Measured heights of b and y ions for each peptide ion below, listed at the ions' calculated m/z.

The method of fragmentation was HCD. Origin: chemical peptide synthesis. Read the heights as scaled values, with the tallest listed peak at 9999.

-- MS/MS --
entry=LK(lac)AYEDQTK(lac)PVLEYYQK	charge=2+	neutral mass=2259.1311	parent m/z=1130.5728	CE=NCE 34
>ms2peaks
147.113	662 <y1>
275.171	1294 <y2>
314.207	7353 <b2>
385.245	6655 <b3>
438.235	2306 <y3>
548.308	543 <b4>
601.298	3689 <y4>
677.350	490 <b5>
730.341	2447 <y5>
843.425	3645 <y6>
942.493	345 <y7>
1039.546	9999 <y8>
1239.662	1816 <y9>
1340.710	1020 <y10>
1468.768	593 <y11>
1583.795	1228 <y12>
1712.838	648 <y13>
1875.901	435 <y14>
1946.938	495 <y15>

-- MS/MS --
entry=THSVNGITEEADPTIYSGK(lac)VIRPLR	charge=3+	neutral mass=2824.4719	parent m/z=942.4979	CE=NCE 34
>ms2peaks
175.119	1033 <y1>
239.114	3696 <b2>
326.146	1329 <b3>
385.256	583 <y3>
425.214	245 <b4>
539.257	209 <b5>
596.279	237 <b6>
630.875	192 <y10^2>
786.467	9999 <y13^2>
879.499	509 <y15^2>
944.020	166 <y16^2>
1008.542	456 <y17^2>
1059.066	1116 <y18^2>
1115.608	361 <y19^2>
1144.118	626 <y20^2>
1201.140	1301 <y21^2>
1250.674	743 <y22^2>
1294.190	2099 <y23^2>
1571.927	435 <y13>

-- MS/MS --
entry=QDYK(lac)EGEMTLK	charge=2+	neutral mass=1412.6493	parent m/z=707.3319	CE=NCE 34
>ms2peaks
147.113	9223 <y1>
244.093	4470 <b2>
260.197	3584 <y2>
311.167	169 <y5^2>
361.245	3908 <y3>
407.156	3647 <b3>
492.285	3071 <y4>
504.258	1306 <y8^2>
585.789	289 <y9^2>
607.272	367 <b4>
621.328	799 <y5>
678.349	9247 <y6>
736.315	265 <b5>
807.392	9999 <y7>
922.379	290 <b7>
1007.508	4648 <y8>
1170.571	2973 <y9>
1267.551	251 <b10>
1285.598	1218 <y10>

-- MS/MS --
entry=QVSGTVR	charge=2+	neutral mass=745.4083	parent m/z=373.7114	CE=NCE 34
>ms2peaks
175.119	6196 <y1>
228.134	309 <b2>
274.187	101 <y2>
375.235	9999 <y3>
432.257	184 <y4>
519.289	244 <y5>

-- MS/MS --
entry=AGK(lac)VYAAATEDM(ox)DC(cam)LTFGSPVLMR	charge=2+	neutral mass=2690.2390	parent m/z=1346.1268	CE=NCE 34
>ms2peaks
175.119	2428 <y1>
329.182	9999 <b3>
428.250	1706 <b4>
591.314	1528 <b5>

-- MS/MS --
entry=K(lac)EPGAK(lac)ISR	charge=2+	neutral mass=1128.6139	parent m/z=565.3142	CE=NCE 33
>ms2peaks
175.119	1097 <y1>
262.151	679 <y2>
330.166	1367 <b2>
375.235	308 <y3>
400.735	6352 <y7^2>
427.219	63 <b3>
478.258	60 <b8^2>
575.351	372 <y4>
646.388	282 <y5>
703.410	1308 <y6>
800.462	9999 <y7>
929.505	568 <y8>

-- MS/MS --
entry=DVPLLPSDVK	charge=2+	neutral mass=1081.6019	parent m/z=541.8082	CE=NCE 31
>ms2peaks
147.113	2571 <y1>
215.103	1954 <b2>
246.181	6044 <y2>
312.155	3701 <b3>
329.692	51 <y6^2>
361.208	204 <y3>
386.234	264 <y7^2>
425.239	850 <b4>
434.761	9355 <y8^2>
448.240	758 <y4>
545.293	9999 <y5>
658.377	6855 <y6>
722.408	699 <b7>
771.461	2042 <y7>
837.435	32 <b8>
868.514	3159 <y8>